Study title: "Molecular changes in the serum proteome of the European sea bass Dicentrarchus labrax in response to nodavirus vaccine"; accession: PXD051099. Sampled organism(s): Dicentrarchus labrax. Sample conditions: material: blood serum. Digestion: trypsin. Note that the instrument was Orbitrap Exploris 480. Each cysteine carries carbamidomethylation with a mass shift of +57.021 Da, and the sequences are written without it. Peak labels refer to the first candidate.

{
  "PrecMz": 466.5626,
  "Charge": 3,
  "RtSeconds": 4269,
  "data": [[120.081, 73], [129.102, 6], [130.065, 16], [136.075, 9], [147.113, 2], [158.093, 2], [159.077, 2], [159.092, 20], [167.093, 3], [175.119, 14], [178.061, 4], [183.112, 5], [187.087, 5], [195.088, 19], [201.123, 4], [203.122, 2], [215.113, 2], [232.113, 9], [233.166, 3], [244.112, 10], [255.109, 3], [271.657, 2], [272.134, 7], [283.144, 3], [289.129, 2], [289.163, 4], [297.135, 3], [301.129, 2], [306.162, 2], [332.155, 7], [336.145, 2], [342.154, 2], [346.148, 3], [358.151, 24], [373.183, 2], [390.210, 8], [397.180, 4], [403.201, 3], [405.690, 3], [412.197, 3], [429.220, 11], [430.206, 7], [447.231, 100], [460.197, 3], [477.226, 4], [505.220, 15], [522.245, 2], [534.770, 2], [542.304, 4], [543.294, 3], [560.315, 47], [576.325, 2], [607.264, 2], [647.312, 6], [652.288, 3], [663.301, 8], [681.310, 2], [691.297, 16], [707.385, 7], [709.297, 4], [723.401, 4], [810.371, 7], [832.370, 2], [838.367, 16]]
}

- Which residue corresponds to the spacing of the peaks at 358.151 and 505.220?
  The step is 147.069; phenylalanine (F) has residue mass 147.068 and matches it.

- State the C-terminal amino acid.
  Arginine, R.

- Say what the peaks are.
  - 175.119: y1
- 289.163: y2
- 390.210: y3
- 447.231: y4
- 560.315: y5
- 707.385: y6
- 195.088: b2
- 358.151: b3
- 505.220: b4
- 691.297: b5
- 838.367: b6
- 158.093: y1-NH3
- 272.134: y2-NH3
- 373.183: y3-NH3
- 429.220: y4-H2O
- 430.206: y4-NH3
- 215.113: y4-H2O^2+
- 542.304: y5-H2O
- 543.294: y5-NH3
- 271.657: y5-H2O^2+
- 167.093: a2
- 477.226: a4
- 663.301: a5
- 810.371: a6
- 159.077: int. GT
- 301.129: int. HY
- 120.081: imm F
- 136.075: imm Y
- 159.092: imm W

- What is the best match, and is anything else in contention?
  GHYFWFLGTNR
Match confidence: very strong

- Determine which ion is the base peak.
  mz=447.231; ion=y4; description=the last 4 residues (GTNR), charge 1+

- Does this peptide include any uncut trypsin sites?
  Zero missed sites.

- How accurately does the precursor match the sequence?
  The calculated m/z comes out at 466.5632, for an error of -1.2 ppm.